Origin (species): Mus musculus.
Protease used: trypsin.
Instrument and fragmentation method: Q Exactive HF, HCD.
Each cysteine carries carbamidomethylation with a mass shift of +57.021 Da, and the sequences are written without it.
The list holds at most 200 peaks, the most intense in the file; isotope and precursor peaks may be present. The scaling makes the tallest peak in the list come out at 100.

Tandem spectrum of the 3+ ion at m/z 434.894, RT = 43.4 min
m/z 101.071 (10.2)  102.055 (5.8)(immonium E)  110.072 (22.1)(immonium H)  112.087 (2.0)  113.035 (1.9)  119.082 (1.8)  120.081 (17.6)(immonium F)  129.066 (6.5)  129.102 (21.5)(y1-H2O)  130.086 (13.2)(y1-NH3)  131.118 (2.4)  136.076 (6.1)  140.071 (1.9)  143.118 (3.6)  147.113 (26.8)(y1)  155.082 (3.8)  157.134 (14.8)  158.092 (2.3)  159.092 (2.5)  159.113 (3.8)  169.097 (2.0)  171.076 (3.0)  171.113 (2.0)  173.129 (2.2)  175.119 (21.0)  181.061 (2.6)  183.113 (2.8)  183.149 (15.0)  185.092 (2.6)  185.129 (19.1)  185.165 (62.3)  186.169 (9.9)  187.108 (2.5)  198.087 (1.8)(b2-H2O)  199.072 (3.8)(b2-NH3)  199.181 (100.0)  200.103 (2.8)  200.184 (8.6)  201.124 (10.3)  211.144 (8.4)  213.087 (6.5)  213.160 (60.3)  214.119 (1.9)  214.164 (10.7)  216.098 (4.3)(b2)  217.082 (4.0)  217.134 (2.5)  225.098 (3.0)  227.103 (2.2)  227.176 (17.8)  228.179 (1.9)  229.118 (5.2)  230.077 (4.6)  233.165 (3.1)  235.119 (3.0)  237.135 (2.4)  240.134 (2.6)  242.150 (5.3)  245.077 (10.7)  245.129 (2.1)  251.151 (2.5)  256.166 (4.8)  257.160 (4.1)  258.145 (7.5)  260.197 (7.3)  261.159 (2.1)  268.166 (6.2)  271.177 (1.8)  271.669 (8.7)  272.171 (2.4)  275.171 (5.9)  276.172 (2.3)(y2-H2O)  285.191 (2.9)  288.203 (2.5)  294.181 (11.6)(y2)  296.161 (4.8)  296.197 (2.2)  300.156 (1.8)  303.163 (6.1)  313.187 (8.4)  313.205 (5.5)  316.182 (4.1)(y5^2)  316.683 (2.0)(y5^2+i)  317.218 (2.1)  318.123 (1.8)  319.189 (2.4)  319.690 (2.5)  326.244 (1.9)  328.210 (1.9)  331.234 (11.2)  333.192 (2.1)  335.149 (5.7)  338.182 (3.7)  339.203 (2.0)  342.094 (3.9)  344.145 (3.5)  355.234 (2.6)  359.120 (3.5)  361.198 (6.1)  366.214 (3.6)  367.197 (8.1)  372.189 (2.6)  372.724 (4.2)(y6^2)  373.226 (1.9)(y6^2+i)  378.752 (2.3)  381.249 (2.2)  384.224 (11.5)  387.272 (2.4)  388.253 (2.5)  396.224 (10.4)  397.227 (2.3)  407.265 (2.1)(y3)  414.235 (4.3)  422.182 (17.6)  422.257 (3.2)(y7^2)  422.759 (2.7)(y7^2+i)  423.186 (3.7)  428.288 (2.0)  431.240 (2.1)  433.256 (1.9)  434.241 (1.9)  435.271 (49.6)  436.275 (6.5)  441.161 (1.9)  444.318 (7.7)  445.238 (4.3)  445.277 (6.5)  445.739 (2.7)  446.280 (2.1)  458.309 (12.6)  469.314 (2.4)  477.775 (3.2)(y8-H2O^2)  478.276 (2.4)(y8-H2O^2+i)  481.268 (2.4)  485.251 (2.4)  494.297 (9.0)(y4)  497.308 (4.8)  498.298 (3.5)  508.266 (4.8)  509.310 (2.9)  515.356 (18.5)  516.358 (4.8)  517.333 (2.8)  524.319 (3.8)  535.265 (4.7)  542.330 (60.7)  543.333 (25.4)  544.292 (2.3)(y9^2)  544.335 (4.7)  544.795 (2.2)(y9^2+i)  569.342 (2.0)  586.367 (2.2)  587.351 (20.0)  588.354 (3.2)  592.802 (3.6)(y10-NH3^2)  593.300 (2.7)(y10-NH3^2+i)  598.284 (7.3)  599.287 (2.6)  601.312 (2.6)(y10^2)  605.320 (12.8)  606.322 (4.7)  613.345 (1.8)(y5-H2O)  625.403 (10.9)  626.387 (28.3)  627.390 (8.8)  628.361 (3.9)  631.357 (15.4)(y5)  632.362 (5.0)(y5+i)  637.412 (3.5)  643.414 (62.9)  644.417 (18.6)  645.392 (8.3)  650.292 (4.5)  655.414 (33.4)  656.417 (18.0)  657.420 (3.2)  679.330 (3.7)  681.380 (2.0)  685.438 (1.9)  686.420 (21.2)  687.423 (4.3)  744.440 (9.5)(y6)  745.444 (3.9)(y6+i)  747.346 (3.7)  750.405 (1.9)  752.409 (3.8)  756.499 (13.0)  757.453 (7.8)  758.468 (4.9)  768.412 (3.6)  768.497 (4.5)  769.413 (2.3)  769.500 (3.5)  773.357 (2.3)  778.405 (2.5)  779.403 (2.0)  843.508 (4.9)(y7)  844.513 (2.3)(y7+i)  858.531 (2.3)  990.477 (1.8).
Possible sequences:
1. TNDEVIHSIFK, 0.90
Molecular formula: C58H91N15O19
Calculated mass: 1301.6616 Da
Share of listed intensity explained: 14%
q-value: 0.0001
Protein: Transportin-3 (Tnpo3, Q6P2B1)
Species: Mus musculus
Residues whose order the peaks leave open: D3-E4
Likely also present: VLLPGLQK (2+, m/z 434.29): 213.160 b2, 275.171 y2, 326.244 b3, 388.253 y3, 445.277 y4, 542.330 y5, 655.414 y6, 768.497 y7